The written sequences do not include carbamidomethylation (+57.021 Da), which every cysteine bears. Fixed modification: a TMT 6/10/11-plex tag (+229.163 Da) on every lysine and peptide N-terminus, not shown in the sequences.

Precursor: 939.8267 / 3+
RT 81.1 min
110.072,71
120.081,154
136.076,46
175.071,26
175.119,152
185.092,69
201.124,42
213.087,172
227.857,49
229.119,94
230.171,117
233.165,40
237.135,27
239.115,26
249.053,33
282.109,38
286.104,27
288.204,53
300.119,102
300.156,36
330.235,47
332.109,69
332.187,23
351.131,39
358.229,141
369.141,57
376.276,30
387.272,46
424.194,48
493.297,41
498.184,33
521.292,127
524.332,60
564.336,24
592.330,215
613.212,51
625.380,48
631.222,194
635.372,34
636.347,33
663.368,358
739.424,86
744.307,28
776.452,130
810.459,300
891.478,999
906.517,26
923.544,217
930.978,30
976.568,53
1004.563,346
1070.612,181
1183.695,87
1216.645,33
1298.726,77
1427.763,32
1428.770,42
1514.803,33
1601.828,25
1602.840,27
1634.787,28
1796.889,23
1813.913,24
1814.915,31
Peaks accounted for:
  175.119 y1+
  288.204 y2+
  387.272 y3+
  524.332 y4+
  625.380 y5+
  739.424 y6+
  810.459 y7+
  923.544 y8+
  1070.612 y9+
  1183.695 y10+
  1298.726 y11+
  1427.763 y12+
  1514.803 y13+
  1601.828 y14+
  1813.913 y16+
  358.229 b1+
  521.292 b2+
  592.330 b3+
  663.368 b4+
  776.452 b5+
  891.478 b6+
  1004.563 b7+
  1216.645 b9+
  1634.787 b13+
  906.517 y8-NH3+
  1796.889 y16-NH3+
  330.235 a1+
  493.297 a2+
  564.336 a3+
  635.372 a4+
  976.568 a7+
  175.071 int. SS
  185.092 int. PD-CO
  201.124 int. LD-CO
  213.087 int. PD
  229.119 int. LD
  237.135 int. HV
  239.115 int. TH
  282.109 int. PDS-H2O
  300.119 int. PDS
  300.156 int. ALD
  332.109 int. SED
  424.194 int. ANTH
  631.222 int. PDSSED
  110.072 immonium H
  120.081 immonium F
  136.076 immonium Y
  230.171 cleaved tag
  1428.770 y12+ 13C
  1602.840 y14+ 13C
  1814.915 y16+ 13C
Hits:
  QYAALDLPDSSEDLFIANTHVLR - 0.99
PTMs: only the fixed ones
Chemical formula: C123[13C]4H198N31[15N]O40
Intensity explained: 92%
Species: Drosophila melanogaster
Observed mass: 2816.458 Da

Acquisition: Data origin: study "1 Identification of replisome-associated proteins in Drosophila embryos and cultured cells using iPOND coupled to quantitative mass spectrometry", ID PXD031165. Biological source: Drosophila melanogaster. Experimental condition: extract: iPOND streptavidin pull-down of EdU-labelled nascent chromatin; multiplexed conditions: EdU pulse and thymidine chase replicates. Enzyme: trypsin. Which fragmentation method? HCD.